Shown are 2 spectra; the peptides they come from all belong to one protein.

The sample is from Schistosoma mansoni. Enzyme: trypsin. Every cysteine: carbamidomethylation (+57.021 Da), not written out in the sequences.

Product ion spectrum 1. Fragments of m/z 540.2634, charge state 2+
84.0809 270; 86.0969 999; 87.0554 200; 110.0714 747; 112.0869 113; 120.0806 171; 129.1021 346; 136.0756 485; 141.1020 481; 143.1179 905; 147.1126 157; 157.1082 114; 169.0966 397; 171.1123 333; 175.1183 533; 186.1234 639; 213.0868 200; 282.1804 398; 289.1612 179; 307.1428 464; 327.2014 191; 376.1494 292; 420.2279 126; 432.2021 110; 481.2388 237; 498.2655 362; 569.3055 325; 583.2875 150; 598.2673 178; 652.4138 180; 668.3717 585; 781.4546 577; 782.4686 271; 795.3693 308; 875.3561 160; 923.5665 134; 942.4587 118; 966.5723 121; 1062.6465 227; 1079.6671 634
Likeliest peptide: AVNPDYICK 99%
Peaks accounted for:
* 86.0969 = imm. L/I
* 143.1179 = a2
* 136.0756 = imm. Y
* 307.1428 = y2
* 129.1021 = y1-H2O
* 171.1123 = b2
* 795.3693 = y6
* 376.1494 = int. PDY
* 84.0809 = imm. K-NH3
* 87.0554 = imm. N
* 147.1126 = y1
* 583.2875 = y4
* 420.2279 = y3

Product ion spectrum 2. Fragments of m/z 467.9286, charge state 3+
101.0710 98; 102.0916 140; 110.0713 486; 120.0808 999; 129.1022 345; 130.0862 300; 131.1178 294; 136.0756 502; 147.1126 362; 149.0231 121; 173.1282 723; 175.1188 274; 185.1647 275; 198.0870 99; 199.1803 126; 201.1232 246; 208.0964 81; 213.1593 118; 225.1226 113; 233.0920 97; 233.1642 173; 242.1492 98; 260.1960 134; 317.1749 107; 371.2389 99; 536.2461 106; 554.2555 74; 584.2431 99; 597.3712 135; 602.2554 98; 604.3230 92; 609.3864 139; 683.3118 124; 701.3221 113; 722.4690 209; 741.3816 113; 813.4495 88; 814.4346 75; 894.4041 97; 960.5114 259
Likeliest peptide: IQSIFTDHTVIK 99%
Peaks accounted for:
* 120.0808 = imm. F
* 110.0713 = imm. H
* 147.1126 = y1
* 129.1022 = y1-H2O
* 130.0862 = y1-NH3
* 960.5114 = y8
* 597.3712 = y5
* 260.1960 = y2
* 225.1226 = b2-NH3
* 242.1492 = b2
* 101.0710 = imm. Q
* 813.4495 = y7

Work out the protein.
Smp_014570.2 (G4VBU3).

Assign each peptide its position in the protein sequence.
AVNPDYICK (102-110), IQSIFTDHTVIK (143-154).

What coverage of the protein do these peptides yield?
Sequence coverage is 10% (21 of 213 residues).